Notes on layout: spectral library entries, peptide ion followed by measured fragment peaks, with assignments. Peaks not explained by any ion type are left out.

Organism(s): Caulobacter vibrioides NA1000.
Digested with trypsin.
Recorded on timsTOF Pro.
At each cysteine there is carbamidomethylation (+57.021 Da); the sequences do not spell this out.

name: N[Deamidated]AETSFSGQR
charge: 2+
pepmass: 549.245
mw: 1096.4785
mass: [316.11, 399.15, 417.16, 447.21, 447.23, 456.22, 540.25, 594.30, 681.33, 738.30, 782.38, 911.42]
intensity: [9, 8, 8, 13, 37, 8, 10, 62, 100, 9, 75, 36]
assignment: ["b3", "b4-H2O", "b4", "y8-H2O²⁺", "y4", "y8²⁺", "prec-H2O²⁺", "y5", "y6", "b7", "y7", "y8"]
Match confidence: 98%